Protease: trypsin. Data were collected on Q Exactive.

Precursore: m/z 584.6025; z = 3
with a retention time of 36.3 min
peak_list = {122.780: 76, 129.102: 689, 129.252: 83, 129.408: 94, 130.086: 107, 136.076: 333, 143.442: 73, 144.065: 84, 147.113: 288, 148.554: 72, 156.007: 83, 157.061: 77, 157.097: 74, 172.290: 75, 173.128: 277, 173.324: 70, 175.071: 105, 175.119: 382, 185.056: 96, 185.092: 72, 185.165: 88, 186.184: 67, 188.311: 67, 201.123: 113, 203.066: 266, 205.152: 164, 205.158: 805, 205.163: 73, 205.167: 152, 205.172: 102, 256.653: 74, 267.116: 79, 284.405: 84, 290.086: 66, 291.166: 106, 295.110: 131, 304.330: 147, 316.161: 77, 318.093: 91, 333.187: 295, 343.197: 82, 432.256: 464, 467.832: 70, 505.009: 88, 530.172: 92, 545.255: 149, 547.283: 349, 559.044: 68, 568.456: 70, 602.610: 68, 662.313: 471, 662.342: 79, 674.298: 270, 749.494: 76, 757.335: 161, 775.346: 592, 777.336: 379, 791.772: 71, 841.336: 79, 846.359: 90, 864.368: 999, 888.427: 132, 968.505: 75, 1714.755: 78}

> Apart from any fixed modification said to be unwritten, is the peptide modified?
The answer is no.

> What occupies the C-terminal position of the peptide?
Arginine (R)

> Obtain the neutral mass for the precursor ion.
1750.786 Da, from (m/z − 1.00728) × 3.

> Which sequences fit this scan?
KVDSDETISDDDVSAR (confidence 99%)

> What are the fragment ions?
864.368: y8, 775.346: b7, 662.313: y6, 432.256: y4, 175.119: y1, 777.336: y7, 547.283: y5, 333.187: y3, 173.128: internal IS-CO, 674.298: b6, 203.066: internal DS, 757.335: b7-H2O, 545.255: b5, 888.427: b8, 201.123: internal IS, 175.071: internal DS-CO, 185.056: internal DS-H2O, 318.093: internal DSD, 846.359: y8-H2O, 343.197: b3, 316.161: y3-NH3

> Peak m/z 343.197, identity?
At m/z 343.197: b3, corresponding to the first 3 residues (KVD), charge 1+.

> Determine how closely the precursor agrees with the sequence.
Calc. m/z 584.6025, error 0.0 ppm.

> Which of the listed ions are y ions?
y1, y3, y4, y5, y6, y7 and y8.

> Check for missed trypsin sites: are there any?
Count: 1. Location: after K1.